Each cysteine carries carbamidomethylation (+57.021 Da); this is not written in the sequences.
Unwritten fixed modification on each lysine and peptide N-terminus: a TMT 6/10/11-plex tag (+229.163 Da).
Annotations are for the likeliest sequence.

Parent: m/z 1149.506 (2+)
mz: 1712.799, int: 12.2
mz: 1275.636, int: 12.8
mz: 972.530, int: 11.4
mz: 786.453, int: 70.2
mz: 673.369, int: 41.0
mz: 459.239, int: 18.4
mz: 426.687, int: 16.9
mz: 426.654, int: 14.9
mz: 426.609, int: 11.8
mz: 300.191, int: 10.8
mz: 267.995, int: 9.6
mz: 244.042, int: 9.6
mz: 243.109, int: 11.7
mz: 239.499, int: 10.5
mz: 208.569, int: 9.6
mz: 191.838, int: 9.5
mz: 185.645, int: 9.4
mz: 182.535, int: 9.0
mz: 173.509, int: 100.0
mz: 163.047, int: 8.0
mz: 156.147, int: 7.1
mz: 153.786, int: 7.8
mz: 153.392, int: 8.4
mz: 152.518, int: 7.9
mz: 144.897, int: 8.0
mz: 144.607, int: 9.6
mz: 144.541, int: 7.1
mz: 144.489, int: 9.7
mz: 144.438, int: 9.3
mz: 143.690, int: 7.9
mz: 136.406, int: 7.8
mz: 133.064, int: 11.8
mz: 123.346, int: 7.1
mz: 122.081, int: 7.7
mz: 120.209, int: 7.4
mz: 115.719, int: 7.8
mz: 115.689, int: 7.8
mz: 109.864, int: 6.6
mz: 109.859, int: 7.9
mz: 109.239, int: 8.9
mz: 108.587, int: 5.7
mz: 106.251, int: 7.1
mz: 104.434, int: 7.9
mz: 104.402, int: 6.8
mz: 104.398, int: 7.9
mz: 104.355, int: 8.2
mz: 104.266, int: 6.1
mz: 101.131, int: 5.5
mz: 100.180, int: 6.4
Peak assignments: 243.109 (y_2-H2O+), 459.239 (b_2+), 673.369 (b_4+), 786.453 (b_5+), 972.530 (b_6+), 1275.636 (b_9+)
ID: DNLTLWTSDM(ox)QGDGEEQN, probability 0.75
Neutral mass: 2296.997 Da

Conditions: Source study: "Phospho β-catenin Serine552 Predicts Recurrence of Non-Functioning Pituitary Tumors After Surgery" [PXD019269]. Material from Homo sapiens was analysed. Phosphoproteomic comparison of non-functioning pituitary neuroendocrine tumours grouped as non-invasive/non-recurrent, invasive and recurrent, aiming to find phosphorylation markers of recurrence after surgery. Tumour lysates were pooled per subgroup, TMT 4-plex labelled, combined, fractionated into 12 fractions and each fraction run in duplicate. Conditions of this sample: material: pituitary tumour tissue; clinical group: non-functioning pituitary tumour; extract: TiO2 phosphopeptide enrichment; tmt channels: non-invasive/non-recurrent (126), invasive (127, 129), recurrent (130); fraction: bRPLC fraction 1. The proteins underwent trypsin digestion. Spectra from LTQ Orbitrap, fragmentation method HCD.